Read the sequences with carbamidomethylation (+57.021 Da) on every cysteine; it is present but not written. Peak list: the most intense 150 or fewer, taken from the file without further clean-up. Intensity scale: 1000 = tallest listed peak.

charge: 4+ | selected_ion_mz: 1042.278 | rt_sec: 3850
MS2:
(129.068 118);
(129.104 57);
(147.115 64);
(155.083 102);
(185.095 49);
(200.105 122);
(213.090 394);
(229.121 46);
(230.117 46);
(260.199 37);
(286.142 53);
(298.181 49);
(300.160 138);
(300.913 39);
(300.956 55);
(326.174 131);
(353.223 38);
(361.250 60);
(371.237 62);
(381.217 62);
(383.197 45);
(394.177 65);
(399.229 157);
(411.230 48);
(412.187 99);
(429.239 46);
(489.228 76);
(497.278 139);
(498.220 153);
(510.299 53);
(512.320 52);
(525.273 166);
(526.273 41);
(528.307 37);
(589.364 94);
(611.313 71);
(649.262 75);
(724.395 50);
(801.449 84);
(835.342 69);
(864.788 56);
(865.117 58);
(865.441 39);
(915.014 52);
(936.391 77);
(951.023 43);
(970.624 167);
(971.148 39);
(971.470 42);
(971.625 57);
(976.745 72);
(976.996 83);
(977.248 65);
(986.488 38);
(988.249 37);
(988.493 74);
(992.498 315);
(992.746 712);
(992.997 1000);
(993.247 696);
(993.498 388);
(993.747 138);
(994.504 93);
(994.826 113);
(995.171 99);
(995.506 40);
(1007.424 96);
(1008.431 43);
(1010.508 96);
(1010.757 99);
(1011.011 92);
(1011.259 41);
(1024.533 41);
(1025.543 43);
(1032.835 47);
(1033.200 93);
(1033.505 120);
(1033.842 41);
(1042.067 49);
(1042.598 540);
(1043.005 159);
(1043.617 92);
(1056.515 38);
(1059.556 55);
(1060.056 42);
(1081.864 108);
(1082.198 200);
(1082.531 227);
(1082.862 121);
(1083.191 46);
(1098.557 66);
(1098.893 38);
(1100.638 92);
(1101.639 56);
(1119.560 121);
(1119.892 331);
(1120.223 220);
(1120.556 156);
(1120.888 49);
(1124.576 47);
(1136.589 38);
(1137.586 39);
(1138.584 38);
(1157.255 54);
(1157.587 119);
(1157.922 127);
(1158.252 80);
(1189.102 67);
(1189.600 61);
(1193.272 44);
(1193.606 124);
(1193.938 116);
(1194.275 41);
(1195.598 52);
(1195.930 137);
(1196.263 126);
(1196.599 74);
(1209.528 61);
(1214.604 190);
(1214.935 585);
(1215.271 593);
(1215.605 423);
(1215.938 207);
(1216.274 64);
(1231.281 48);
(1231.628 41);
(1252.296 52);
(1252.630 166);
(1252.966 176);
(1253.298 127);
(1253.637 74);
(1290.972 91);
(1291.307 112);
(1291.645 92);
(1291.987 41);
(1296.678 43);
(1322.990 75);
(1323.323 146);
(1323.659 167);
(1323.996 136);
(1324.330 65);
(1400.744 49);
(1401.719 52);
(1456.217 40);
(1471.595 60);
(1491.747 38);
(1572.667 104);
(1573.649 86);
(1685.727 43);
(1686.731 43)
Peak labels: y_1 +K 147.115 | y_2 +I 260.199 | y_3 +T 361.250 | y_5 +VE 589.364 | y_7 +PD 801.449 | y_10 +SIV 1100.638 | y_17^2 915.014 | y_20^2 +AM[Oxidation]A 1059.556 | y_23^2 +KEE 1252.630 | y_29^3 1032.835 | y_30^3 +F 1081.864 | y_31^3 +L 1119.560 | y_32^3 +I 1157.255 | y_33^3 +D 1195.598 | y_34^3 +G 1214.604 | y_35^3 +I 1252.296 | y_37^3 +PD 1322.990 | y_37^4 992.498 | b_2 +AG 129.068 | b_3 +A 200.105 | b_5 +PD 412.187 | b_6 +I 525.273 | y_1-H2O 129.104 | b_5-H2O 394.177 | a_6 497.278 | b_6 isotope 526.273 | y_37^4 isotope 992.746 | y_37^4 2nd isotope 992.997 | y_37^4 3rd isotope 993.247 | y_20^2 isotope 1060.056 | y_30^3 isotope 1082.198 | y_30^3 2nd isotope 1082.531 | y_30^3 3rd isotope 1082.862 | y_10 isotope 1101.639 | y_31^3 isotope 1119.892 | y_31^3 2nd isotope 1120.223 | y_31^3 3rd isotope 1120.556 | y_32^3 isotope 1157.587 | y_32^3 2nd isotope 1157.922 | y_32^3 3rd isotope 1158.252 | y_33^3 isotope 1195.930 | y_33^3 2nd isotope 1196.263 | y_33^3 3rd isotope 1196.599 | y_34^3 isotope 1214.935 | y_34^3 2nd isotope 1215.271 | y_34^3 3rd isotope 1215.605 | y_37^3 isotope 1323.323 | y_37^3 2nd isotope 1323.659 | y_37^3 3rd isotope 1323.996
Candidate: AGAPDIGDILFDAGFDSKEEAM[Oxidation]AFGVRPGDSIVPDVETIK
Conf.: 90%
Calculated monoisotopic mass: 4165.0202 Da; Protein match: Glutamyl aminopeptidase (pepA, A0AAW9KAD4); Residues: 130-169; Species: Carnobacterium maltaromaticum; Observed mass: 4165.083 Da; Residues whose order the peaks leave open: A1-G2, P4-D5, D12-S17, K18-E20, A21-A23, F24-D30, S31-V33, P34-D35, V36-E37

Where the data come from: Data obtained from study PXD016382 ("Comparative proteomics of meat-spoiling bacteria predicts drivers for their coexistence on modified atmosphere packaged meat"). Experimental condition: material: bacterial cells; medium: meat simulation medium; time: exponential growth phase. enzyme=trypsin. Setup: Q Exactive HF-X, HCD.